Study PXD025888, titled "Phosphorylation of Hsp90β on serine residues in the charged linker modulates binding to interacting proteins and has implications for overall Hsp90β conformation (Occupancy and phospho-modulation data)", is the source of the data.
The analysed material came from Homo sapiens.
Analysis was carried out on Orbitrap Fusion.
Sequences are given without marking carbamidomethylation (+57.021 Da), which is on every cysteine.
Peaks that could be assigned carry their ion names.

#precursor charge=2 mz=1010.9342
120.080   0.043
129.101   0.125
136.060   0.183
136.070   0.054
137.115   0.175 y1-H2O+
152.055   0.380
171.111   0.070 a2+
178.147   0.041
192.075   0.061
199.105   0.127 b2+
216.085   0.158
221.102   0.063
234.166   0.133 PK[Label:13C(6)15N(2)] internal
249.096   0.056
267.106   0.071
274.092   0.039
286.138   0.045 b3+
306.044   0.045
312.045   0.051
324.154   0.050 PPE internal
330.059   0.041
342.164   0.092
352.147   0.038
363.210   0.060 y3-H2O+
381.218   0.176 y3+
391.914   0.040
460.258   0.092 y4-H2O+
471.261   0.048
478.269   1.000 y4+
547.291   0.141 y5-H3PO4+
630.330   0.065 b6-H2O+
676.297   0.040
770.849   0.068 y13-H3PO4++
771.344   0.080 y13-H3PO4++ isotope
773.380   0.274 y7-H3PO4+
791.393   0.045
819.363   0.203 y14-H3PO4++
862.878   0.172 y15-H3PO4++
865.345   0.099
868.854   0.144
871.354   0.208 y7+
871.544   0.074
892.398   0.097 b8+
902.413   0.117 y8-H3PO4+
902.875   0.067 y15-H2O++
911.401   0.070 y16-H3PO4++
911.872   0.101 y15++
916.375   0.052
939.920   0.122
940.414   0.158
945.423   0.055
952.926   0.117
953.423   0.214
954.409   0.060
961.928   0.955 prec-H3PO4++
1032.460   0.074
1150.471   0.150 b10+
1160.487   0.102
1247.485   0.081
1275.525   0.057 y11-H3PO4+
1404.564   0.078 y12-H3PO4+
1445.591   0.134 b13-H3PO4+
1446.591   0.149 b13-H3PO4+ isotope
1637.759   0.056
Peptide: TPSPK[Label:13C(6)15N(2)]EEDEEPES[Phospho]PPEK[Label:13C(6)15N(2)] (very high, 99%)
Matched intensity: 62%
Bond coverage: 6 of 16
Precursor neutral mass: 2019.854 Da